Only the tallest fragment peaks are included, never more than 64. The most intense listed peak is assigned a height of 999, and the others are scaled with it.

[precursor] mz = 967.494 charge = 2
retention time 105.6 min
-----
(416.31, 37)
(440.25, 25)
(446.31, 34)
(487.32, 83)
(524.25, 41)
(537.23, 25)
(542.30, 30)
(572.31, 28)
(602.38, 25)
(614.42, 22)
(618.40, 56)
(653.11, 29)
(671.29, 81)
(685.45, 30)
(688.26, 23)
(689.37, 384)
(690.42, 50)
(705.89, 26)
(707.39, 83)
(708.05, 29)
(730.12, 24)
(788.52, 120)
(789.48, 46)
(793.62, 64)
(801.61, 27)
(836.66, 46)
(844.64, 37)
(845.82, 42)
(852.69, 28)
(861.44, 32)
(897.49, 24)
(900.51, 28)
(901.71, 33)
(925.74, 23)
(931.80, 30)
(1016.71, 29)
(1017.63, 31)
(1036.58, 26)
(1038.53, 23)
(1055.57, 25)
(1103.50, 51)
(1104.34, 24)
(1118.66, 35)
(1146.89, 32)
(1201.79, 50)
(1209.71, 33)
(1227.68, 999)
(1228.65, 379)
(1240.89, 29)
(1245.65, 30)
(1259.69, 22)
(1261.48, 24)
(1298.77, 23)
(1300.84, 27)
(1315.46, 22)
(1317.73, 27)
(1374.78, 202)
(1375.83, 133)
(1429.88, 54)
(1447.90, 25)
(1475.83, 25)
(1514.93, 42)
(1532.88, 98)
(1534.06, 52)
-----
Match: SGVSAGTFPNDIVAMAQLR (confidence 0.99)
Mods: none
Matched intensity: 69%
Backbone bonds with an ion: 10 of 18
Fragment ions: y3 = 416.31, y4 = 487.32, y5 = 618.40, y7 = 788.52, y8 = 901.71, y11 = 1227.68, y11++ = 614.42, y12 = 1374.78, y13 = 1475.83, y14 = 1532.88, b8 = 707.39, b13 = 1245.65, y6-H2O = 671.29, y11-H2O = 1209.71, b7-H2O = 542.30, b10-H2O = 900.51, b14-H2O = 1298.77, y6 or b8-H2O = 689.37, y7 iso1 = 789.48, y11 iso1 = 1228.65, y12 iso1 = 1375.83, y14 iso1 = 1534.06

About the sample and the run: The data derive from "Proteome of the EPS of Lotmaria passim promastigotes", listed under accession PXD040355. Experimental condition: organism: Lotmaria passim; material: extracellular polymeric substances with extracellular vesicles from promastigotes; time: late-log phase; extract: 100,000 x g ultracentrifugation pellet, in-gel trypsin digest. The peptides come from proteins digested with trypsin. The peptide ions were fragmented by CID; the mass spectrometer was LTQ Orbitrap Velos. Low-resolution MS/MS; allow 0.5 m/z on fragment masses.